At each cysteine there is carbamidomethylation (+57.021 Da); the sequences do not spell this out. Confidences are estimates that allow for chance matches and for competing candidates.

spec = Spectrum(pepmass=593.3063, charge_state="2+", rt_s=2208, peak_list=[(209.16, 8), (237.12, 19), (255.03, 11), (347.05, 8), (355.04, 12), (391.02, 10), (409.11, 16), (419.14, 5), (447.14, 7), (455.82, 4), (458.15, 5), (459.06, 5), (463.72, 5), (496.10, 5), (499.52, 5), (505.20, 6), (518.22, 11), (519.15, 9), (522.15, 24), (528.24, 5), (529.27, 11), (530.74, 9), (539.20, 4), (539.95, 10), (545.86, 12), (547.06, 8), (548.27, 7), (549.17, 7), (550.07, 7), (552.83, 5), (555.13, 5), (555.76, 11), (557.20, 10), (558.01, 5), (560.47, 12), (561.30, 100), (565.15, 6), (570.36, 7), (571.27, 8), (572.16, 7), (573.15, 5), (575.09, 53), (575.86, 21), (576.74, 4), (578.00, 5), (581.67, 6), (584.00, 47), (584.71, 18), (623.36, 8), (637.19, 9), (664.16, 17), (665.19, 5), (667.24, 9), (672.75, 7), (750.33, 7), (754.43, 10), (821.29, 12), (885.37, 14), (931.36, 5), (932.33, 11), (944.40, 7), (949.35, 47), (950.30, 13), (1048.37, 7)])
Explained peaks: 409.11 -> y3, 522.15 -> y4, 637.19 -> y5, 750.33 -> y6, 821.29 -> y7, 949.35 -> y8, 1048.37 -> y9, 237.12 -> b2, 549.17 -> b5, 664.16 -> b6, 391.02 -> y3-18, 505.20 -> y4-17, 931.36 -> y8-18, 932.33 -> y8-17, 347.05 -> b3-18, 419.14 -> b4-17, 209.16 -> a2, 584.00 -> precursor-18^2, 665.19 -> b6 13C, 950.30 -> y8 13C
Sequence: HVQALDLSM(+15.99)R
P(correct): 0.99
Mods: oxidation on M9; Elemental formula: C49H84N16O16S; Calculated monoisotopic mass: 1184.5972 Da; Mass error: +0.7 ppm; Share of listed intensity explained: 37%; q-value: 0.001; Protein: Nicotinate-nucleotide pyrophosphorylase [carboxylating] (nadC, P30011); Organism: Escherichia coli; Measured neutral mass: 1184.598 Da

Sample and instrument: The sample material stems from Escherichia coli. The study asks how formylation or acetylation of initiator methionines affects their oxidation and their enzymatic reduction by methionine sulfoxide reductases. These two runs appear to be in vitro assays of a formylated MobB N-terminal substrate reduced by MsrA or by MsrB. Sample details: method: C18 nanoLC, Orbitrap Fusion Lumos, positive mode, DDA CID. Protease: trypsin. MS/MS fragmentation: CID. Fragment m/z values are accurate only to about 0.5.